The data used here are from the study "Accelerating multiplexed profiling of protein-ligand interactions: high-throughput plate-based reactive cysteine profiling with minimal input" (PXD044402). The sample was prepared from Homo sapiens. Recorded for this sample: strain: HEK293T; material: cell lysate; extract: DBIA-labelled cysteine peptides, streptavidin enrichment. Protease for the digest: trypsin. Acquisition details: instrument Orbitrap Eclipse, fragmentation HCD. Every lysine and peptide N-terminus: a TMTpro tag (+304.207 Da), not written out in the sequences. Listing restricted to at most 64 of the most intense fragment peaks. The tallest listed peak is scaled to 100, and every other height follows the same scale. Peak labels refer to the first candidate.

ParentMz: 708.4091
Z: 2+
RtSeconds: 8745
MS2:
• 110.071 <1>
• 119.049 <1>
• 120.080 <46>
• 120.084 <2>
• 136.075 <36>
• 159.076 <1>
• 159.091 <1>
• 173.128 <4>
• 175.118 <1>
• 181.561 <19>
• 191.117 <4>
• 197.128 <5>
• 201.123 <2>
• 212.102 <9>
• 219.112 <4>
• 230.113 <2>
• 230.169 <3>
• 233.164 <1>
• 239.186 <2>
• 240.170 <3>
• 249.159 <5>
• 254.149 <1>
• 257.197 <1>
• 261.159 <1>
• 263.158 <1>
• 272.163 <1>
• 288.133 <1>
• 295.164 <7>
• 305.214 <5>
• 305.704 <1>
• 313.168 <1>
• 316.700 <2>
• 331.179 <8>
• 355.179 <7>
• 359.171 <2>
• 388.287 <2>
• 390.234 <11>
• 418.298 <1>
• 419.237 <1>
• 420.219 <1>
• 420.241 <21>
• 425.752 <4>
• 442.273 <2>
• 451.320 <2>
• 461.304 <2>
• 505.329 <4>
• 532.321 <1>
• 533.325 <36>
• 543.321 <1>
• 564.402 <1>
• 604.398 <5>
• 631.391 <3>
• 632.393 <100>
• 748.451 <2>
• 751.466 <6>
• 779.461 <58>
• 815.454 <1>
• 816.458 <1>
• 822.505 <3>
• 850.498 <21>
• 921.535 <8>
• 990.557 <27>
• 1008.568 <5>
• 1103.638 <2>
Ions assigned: 120.080 -> immonium F; 136.075 -> immonium Y; 159.076 -> internal AS; 173.128 -> internal SL-CO; 191.117 -> internal FA-CO; 201.123 -> internal SL; 212.102 -> internal AAS-H2O; 219.112 -> internal FA; 230.113 -> internal AAS; 295.164 -> y2; 305.214 -> cleaved tag; 420.241 -> b1; 505.329 -> a2; 533.325 -> b2; 604.398 -> a3; 632.393 -> b3; 751.466 -> a4; 779.461 -> b4; 822.505 -> a5; 850.498 -> b5; 921.535 -> b6; 990.557 -> b7-H2O; 1008.568 -> b7; 1103.638 -> b8-H2O
Top hit: DIVFAASLYL
Estimated probability: 99%
Elemental formula: C62[13C]7H107N11[15N]2O18
Calculated monoisotopic mass: 1414.8033 Da
Share of listed intensity explained: 79%
Bonds covered: 8 of 9
From protein: Exosome RNA helicase MTR4 (MTREX, P42285)
Location: 1033-1042
Precursor neutral mass: 1414.804 Da
Order taken from the database: Y9-L10